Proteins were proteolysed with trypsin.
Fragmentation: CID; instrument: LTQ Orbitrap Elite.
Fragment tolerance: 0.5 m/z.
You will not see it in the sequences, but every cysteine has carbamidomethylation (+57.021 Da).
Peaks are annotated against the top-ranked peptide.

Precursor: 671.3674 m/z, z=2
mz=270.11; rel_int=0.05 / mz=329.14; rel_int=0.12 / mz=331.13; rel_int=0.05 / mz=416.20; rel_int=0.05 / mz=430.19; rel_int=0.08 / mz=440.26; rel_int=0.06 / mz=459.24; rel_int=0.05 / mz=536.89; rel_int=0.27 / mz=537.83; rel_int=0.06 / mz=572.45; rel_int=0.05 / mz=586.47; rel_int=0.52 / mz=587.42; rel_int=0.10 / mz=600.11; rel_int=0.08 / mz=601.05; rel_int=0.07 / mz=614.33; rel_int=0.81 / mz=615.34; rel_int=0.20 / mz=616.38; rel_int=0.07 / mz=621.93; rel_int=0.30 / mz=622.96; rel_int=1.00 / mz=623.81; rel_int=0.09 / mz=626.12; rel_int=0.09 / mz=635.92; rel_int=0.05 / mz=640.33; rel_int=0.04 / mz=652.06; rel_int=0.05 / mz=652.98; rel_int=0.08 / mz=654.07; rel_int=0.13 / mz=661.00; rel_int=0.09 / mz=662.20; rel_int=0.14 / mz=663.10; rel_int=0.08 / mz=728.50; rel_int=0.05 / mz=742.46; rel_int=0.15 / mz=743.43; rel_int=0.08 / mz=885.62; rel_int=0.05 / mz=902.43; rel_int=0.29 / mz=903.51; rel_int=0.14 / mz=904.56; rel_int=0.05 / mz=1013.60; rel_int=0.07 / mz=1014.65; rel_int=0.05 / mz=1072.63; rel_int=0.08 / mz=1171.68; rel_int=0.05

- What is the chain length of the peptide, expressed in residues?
  Peptide length = 12 residues.

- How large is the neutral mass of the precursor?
  1340.720 Da, from (m/z − 1.00728) × 2.

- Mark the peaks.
  329.14 is y3 | 416.20 is y4 | 614.33 is y6 | 742.46 is y7 | 902.43 is y8 | 1072.63 is y9 | 536.89 is y9++ | 1171.68 is y10 | 586.47 is y10++ | 635.92 is y11++ | 270.11 is b3 | 440.26 is b4 | 728.50 is b6 | 1013.60 is b9 | 572.45 is a5 | 662.20 is p-H2O++ | 615.34 is y6 isotope | 743.43 is y7 isotope | 903.51 is y8 isotope | 1014.65 is b9 isotope

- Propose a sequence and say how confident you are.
  1. AVVK[+42.0106]CKPTSPGR | 99%